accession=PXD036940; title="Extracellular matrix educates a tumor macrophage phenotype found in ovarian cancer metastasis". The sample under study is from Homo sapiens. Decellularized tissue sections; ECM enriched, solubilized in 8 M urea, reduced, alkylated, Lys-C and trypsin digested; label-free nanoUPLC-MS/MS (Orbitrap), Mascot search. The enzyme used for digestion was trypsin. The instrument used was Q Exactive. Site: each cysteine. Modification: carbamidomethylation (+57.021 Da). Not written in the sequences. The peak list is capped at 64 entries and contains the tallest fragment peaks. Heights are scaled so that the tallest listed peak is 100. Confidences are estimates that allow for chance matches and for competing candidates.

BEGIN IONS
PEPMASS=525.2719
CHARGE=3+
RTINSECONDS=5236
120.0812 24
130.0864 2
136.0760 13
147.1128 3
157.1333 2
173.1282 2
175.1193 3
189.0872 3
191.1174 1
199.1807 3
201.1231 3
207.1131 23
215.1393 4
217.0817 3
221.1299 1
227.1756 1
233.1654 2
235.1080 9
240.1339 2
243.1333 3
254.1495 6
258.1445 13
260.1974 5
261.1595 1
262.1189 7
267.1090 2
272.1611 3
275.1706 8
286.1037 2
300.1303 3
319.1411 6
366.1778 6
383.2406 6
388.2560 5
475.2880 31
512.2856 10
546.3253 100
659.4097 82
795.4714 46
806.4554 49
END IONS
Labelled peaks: 147.1128 = y(1) | 275.1706 = y(2) | 388.2560 = y(3) | 475.2880 = y(4) | 546.3253 = y(5) | 659.4097 = y(6) | 235.1080 = b(2) | 130.0864 = y(1)-NH3 | 258.1445 = y(2)-NH3 | 207.1131 = a(2) | 173.1282 = internal-SI-CO | 201.1231 = internal-SI | 233.1654 = internal-FI-CO | 254.1495 = internal-IAS-H2O | 261.1595 = internal-FI | 262.1189 = internal-FN | 272.1611 = internal-IAS | 300.1303 = internal-NGQ | 319.1411 = internal-FNG | 120.0812 = imm(F) | 136.0760 = imm(Y)
Likeliest peptide: AYFNGQSFIASIQK
Assignment confidence: 0.99
Other contenders: none
Molecular formula: C73H108N18O21
Protein: Laminin subunit alpha-4 (LAMA4, Q16363)
Protein positions: 1237-1250
Species: Homo sapiens
Precursor neutral mass: 1572.794 Da